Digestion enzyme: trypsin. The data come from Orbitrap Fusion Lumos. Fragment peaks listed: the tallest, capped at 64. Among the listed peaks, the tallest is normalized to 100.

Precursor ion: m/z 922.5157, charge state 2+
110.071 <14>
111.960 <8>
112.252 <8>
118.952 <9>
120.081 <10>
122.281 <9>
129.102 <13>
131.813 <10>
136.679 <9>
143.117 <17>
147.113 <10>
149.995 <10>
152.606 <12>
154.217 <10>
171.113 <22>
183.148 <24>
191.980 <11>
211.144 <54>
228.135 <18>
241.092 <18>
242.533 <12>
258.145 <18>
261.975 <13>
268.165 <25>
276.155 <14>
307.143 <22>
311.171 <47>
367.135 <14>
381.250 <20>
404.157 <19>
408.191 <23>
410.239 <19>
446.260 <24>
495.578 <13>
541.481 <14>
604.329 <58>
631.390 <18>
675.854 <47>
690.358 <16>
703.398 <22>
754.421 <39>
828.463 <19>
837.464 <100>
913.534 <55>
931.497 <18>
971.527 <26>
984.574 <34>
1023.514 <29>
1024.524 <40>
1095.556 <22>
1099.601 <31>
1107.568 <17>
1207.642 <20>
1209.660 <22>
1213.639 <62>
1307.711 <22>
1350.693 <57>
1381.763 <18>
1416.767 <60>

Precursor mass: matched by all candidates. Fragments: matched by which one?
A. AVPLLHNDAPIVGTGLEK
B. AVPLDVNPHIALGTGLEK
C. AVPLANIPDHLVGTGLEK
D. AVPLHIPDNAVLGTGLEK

Option A. The counts of b and y ions that match are 17 for A, 8 for B, 9 for C and 10 for D.

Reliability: secure, 99%
Assignments:
* 110.07 = Imm-H
* 129.10 = y1-H2O+
* 143.12 = a2+
* 147.11 = y1+
* 171.11 = b2+
* 183.15 = PL-CO internal
* 211.14 = PL internal
* 258.15 = y2-H2O+
* 268.17 = b3+
* 276.16 = y2+
* 367.14 = HND internal
* 381.25 = b4+
* 446.26 = y4+
* 604.33 = y6+
* 631.39 = b6+
* 675.85 = y13++
* 690.36 = PLLHND internal
* 703.40 = y7+
* 828.46 = y16-H2O++
* 837.46 = y16++
* 913.53 = y9+
* 931.50 = b9+
* 984.57 = y10+
* 1099.60 = y11+
* 1213.64 = y12+
* 1350.69 = y13+